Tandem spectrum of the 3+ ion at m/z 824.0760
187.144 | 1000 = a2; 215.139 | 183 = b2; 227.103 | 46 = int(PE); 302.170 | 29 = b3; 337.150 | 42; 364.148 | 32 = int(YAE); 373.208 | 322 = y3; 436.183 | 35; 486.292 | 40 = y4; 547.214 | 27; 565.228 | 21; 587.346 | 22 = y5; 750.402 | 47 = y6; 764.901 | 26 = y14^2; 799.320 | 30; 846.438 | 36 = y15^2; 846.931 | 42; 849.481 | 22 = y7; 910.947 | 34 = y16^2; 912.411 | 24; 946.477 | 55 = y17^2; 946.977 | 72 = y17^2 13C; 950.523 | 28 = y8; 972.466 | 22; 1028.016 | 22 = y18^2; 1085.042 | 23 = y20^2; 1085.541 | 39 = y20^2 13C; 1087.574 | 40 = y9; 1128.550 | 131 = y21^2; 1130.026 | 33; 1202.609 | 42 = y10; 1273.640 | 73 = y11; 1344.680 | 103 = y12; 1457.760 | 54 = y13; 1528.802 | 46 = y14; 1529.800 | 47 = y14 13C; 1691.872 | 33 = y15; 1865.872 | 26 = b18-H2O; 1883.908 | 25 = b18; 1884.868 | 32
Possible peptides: {"TISGGYAEYALAADHTVYTLPEK": 0.99}
Mods: none
Monoisotopic mass: 2469.2064 Da
Precursor mass error: -0.1 ppm
Cleavages seen: 18 of 22
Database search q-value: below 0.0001
Protein match: Zeta-crystallin (CRYZ, O97764)
Location: 98-120
Protein's organism: Bos taurus

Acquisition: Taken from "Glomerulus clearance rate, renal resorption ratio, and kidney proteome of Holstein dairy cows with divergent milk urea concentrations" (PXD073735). The sample analysed here came from Bos taurus. The sample: strain: German Holstein; material: kidney cortex and medulla; medium: total mixed ration, 15% crude protein. Proteins were cut into peptides with trypsin. Run on Q Exactive HF.